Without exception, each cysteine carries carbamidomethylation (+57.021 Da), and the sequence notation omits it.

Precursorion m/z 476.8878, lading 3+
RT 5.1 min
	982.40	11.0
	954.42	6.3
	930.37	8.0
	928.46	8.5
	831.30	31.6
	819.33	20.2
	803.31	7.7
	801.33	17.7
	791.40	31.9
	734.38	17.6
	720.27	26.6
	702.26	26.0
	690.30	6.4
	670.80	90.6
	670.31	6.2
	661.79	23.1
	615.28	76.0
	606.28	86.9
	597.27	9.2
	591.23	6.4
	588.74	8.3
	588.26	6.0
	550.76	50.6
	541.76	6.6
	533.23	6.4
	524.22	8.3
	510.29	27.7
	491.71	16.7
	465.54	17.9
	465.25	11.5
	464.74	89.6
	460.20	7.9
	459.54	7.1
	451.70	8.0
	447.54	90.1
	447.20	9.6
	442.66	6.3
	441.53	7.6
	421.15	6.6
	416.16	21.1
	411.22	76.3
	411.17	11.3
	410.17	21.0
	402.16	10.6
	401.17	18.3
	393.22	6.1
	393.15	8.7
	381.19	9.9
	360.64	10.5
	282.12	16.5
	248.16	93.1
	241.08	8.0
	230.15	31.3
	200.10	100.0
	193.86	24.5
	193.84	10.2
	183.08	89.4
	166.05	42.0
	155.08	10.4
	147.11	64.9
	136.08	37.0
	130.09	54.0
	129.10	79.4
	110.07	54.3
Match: AQEGDHGSHVYTK
How sure: very strong, 99%
Alternative assignments: n/a
Molecular formula: C60H89N19O22
Error: -1.0 ppm
Cleavages seen: 9 of 12
From protein: Alpha-2-macroglobulin (A2M, P01023)
Location: 1135-1147
Organism: Homo sapiens
Measured neutral mass: 1427.642 Da
Peak annotations:
ion	m/z
immonium H	110.07
y1-H2O+	129.10
y1-NH3+	130.09
immonium Y	136.08
y1+	147.11
b2-NH3+	183.08
b2+	200.10
y2-H2O+	230.15
y2+	248.16
internal-HGS	282.12
internal-GSHV	381.19
y3-H2O+	393.22
y3+	411.22
y8++	464.74
y4+	510.29
y10-H2O++	541.76
y10++	550.76
y11-H2O++	606.28
y11++	615.28
y12-H2O++	670.31
y12-NH3++	670.80
y6+	734.38
y7+	791.40
y8+	928.46

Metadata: Species sampled: Homo sapiens. Sample conditions: material: serum. Fragmented using HCD.